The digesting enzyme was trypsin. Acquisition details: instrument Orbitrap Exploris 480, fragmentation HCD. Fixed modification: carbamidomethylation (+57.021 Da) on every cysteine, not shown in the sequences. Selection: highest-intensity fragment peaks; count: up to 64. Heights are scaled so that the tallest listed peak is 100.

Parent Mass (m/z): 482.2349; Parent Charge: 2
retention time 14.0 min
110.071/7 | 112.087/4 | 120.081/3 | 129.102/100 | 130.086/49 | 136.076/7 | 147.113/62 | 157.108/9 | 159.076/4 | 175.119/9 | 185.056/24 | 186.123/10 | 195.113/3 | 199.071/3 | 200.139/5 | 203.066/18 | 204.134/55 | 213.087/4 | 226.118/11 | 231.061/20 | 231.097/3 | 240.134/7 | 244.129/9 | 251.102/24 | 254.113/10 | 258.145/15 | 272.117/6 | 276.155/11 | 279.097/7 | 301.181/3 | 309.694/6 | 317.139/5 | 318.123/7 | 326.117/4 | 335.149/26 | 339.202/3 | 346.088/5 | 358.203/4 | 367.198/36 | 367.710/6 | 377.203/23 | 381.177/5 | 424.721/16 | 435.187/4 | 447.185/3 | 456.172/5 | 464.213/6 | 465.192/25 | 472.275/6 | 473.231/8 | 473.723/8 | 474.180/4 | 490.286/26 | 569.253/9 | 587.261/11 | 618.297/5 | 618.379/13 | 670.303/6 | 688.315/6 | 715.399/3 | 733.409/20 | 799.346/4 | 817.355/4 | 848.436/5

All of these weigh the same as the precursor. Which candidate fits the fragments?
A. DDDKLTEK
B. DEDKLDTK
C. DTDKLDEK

Chosen: A (DDDKLTEK). b and y ions matched: 15 for A, 4 for B and 6 for C.

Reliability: 0.99
Annotation: {"129.102": "y1-H2O", "130.086": "y1-NH3", "147.113": "y1", "203.066": "a2", "213.087": "internal-TE-H2O", "231.061": "b2", "231.097": "internal-TE", "244.129": "internal-DK", "258.145": "y2-H2O", "276.155": "y2", "301.181": "y5-NH3^2+", "309.694": "y5^2+", "346.088": "b3", "358.203": "y6-H2O^2+", "377.203": "y3", "424.721": "y7^2+", "456.172": "b4-H2O", "472.275": "y4-H2O", "473.231": "p-H2O^2+", "473.723": "p-NH3^2+", "474.180": "b4", "490.286": "y4", "569.253": "b5-H2O", "587.261": "b5", "618.379": "y5", "670.303": "b6-H2O", "688.315": "b6", "715.399": "y6-H2O", "733.409": "y6", "799.346": "b7-H2O", "817.355": "b7", "848.436": "y7"}